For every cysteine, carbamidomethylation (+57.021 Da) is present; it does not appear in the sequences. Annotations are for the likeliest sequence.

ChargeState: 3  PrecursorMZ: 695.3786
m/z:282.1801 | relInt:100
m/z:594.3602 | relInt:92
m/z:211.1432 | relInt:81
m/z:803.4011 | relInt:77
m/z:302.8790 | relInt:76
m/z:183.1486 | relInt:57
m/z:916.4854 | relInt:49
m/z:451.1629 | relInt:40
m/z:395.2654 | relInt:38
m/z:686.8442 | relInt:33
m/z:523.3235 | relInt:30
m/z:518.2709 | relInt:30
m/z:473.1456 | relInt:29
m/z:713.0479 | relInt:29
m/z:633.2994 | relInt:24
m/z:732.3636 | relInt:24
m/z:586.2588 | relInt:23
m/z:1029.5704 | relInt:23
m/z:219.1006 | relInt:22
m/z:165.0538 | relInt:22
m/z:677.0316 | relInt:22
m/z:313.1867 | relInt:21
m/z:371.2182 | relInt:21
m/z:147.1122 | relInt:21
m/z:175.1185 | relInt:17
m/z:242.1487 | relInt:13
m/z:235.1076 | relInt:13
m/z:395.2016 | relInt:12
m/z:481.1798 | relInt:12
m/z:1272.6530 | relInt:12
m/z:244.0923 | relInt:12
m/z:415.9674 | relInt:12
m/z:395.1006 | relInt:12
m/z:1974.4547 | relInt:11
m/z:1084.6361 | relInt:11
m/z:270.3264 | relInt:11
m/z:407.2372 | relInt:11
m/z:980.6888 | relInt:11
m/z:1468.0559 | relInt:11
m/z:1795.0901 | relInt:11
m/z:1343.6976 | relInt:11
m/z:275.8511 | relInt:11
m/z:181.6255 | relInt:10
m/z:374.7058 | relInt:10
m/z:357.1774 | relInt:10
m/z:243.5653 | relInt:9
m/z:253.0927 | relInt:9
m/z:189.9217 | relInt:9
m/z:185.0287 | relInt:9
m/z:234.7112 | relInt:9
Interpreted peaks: y1 147.1122; a2 183.1486; b2 211.1432; YA internal 235.1076; LQ internal 242.1487; DQ internal 244.0923; DH internal 253.0927; b3 282.1801; ALQ internal 313.1867; DQL internal 357.1774; b4 395.2654; y4 518.2709; b5 523.3235; b6 594.3602; y5 633.2994; y6 732.3636; y7 803.4011; y8 916.4854; y9 1029.5704; y11 1272.6530; y12 1343.6976
Ranking:
1. (+26.02)-IAALQAFADQLIAVDHYAK: 90%
Monoisotopic mass: 2083.1102 Da
Intensity explained: 59%
Cleavages seen: 14 of 18
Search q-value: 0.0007
From protein: Spectrin alpha chain, non-erythrocytic 1 (Sptan1, P16546)
Location: 1501-1519
Precursor neutral mass: 2083.114 Da
Residues whose order the peaks leave open: I1-A2, D9-Q10, H16-A18

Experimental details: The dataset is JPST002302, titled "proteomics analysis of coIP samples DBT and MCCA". The sample is from Mus musculus. Sample conditions: genotype: wild type; treatment: anti-MCCA antibody pull-down. For digestion, trypsin was used. Tandem mass spectra were obtained on Q Exactive by means of HCD fragmentation.